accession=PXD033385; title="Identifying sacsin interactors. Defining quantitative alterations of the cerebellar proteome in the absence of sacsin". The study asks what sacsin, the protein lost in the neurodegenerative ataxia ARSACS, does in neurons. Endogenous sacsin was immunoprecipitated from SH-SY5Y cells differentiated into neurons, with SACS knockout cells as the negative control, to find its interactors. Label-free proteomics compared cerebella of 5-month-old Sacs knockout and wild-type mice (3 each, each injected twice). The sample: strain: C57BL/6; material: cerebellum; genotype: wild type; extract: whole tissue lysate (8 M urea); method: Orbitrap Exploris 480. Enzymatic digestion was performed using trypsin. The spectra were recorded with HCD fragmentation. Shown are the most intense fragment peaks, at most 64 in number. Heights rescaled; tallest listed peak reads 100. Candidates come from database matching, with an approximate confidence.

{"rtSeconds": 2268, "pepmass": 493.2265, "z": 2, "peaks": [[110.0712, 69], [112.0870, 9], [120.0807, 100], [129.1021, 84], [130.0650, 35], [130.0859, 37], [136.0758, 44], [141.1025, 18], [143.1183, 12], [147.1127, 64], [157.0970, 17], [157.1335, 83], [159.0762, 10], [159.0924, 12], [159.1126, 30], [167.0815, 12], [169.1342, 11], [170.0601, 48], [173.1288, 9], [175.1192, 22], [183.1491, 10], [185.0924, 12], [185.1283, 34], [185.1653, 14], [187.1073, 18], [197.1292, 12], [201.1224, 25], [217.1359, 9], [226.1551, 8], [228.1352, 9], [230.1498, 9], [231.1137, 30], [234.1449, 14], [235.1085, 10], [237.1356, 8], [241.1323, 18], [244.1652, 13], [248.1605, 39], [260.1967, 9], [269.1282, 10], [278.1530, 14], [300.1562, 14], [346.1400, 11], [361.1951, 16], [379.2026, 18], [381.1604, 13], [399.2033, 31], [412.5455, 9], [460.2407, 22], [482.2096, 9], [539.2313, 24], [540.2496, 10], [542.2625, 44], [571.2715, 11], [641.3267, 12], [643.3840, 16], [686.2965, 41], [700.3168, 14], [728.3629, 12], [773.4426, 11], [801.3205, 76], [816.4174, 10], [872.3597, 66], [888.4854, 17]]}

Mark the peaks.
147.1127  y1 +K
278.1530  y2 +M
381.1604  y3 +C
482.2096  y4 +T
539.2313  y5 +G
686.2965  y6 +F
801.3205  y7 +D
872.3597  y8 +A
185.1283  b2 +LA
300.1562  b3 +D
129.1021  y1-18
130.0859  y1-17
157.1335  a2
120.0807  F immonium

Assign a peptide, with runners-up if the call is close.
* LADFGTCMK [firm, 99%]

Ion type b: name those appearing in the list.
b2 and b3.

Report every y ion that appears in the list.
y1, y2, y3, y4, y5, y6, y7 and y8.